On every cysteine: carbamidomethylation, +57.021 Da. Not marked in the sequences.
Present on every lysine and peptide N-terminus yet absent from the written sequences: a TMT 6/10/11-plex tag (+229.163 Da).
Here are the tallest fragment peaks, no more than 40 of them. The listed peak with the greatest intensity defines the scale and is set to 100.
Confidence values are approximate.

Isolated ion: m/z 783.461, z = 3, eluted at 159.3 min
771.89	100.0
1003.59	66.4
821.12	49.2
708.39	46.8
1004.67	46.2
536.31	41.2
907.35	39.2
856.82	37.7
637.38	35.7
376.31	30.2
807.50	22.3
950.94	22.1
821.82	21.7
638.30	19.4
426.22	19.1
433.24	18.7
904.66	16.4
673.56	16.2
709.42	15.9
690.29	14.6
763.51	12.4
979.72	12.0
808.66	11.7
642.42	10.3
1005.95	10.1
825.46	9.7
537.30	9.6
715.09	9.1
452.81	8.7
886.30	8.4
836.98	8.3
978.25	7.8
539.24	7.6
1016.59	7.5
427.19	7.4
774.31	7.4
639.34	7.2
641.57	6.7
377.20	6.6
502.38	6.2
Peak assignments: 376.31 -> y1; 377.20 -> y1 13C; 426.22 -> b2-H2O; 427.19 -> b2-H2O 13C; 452.81 -> b6++; 502.38 -> b7++; 536.31 -> y2; 537.30 -> y2 13C; 637.38 -> y3; 638.30 -> y3 13C; 673.56 -> y10++; 708.39 -> y4; 709.42 -> y4 13C; 715.09 -> b11++; 771.89 -> b12++; 807.50 -> y5; 808.66 -> y5 13C; 821.12 -> b13++; 856.82 -> b14++; 904.66 -> b6; 907.35 -> b15++; 978.25 -> b16-H2O++; 1003.59 -> b7; 1004.67 -> b7 13C
Proposed peptide: TIEIFAVPSLQLVATCK
Conf.: 0.90
Elemental formula: C102[13C]8H184N22[15N]2O29S; Matched intensity: 78%; Bond coverage: 8 of 16; Protein's organism: Paratrimastix pyriformis; Neutral mass: 2347.361 Da; Termini: one end was not made by the enzyme

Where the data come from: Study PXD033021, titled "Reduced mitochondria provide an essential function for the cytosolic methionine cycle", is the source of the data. The sample material stems from Paratrimastix pyriformis. The sample: material: cells; tmt channels: differential centrifugation subcellular fractions (LOPIT). Digestion was done with trypsin. Acquired on Orbitrap Fusion with CID. The fragment scans are low resolution (about ±0.5 m/z).